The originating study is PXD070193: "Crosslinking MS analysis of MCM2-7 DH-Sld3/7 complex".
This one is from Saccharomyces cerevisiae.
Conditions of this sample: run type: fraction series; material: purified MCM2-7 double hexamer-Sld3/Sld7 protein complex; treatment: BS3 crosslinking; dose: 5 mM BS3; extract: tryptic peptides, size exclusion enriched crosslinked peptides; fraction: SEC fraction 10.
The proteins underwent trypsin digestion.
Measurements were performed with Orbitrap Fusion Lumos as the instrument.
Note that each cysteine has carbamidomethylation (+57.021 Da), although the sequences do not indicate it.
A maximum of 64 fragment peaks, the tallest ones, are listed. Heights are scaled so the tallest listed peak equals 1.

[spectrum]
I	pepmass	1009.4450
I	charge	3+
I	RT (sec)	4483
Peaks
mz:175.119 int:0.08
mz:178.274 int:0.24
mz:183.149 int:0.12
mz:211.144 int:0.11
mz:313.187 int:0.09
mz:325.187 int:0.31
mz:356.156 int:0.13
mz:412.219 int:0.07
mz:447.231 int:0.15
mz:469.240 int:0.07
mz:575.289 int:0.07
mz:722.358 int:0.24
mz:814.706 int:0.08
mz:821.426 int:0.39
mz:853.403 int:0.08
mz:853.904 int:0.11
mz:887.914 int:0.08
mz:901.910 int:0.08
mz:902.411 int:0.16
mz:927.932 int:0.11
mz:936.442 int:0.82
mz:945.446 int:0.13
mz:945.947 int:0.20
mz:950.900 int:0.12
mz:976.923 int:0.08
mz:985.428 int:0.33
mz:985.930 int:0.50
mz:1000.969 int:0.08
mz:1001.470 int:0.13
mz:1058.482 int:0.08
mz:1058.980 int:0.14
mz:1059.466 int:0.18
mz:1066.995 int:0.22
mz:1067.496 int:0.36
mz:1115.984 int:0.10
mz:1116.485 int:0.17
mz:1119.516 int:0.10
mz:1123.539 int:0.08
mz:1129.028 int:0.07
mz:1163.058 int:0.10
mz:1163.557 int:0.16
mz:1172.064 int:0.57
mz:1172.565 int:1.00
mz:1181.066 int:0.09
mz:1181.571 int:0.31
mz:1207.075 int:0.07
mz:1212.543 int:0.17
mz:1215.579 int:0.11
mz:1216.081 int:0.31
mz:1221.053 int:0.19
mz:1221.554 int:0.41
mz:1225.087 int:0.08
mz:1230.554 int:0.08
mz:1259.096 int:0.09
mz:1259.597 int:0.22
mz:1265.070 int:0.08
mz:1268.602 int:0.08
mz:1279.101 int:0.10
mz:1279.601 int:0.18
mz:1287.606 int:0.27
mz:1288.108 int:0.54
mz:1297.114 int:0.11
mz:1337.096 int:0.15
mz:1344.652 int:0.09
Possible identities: {"AAIGSSPLNFPS(+79.97)SSQRQNS(+79.97)DVFQSQGR at M+1": "toss-up, 55%", "AAIGSSPLNFPS(+79.97)S(+79.97)SQRQNSDVFQSQGR at M+1": "long shot, 15%", "AAIGSSPLNFPS(+79.97)SS(+79.97)QRQNSDVFQSQGR at M+1": "long shot, 10%"}
Measured neutral mass: 3025.313 Da (M+1 peak)
Labelled peaks (top candidate):
mz,ion
175.119,y1
313.187,b4
325.187,internal PLN
412.219,internal SPLN
447.231,y4
469.240,b6-H2O
575.289,y5
722.358,y6
821.426,y7
853.403,y15-H3PO4^2
853.904,y15-H3PO4^2 M+1
985.428,y17-H3PO4^2
985.930,y17-H3PO4^2 M+1
1115.984,y19-H3PO4^2
1116.485,y19-H3PO4^2 M+1
1119.516,y10-H3PO4
1221.053,y21-H3PO4^2
1221.554,y21-H3PO4^2 M+1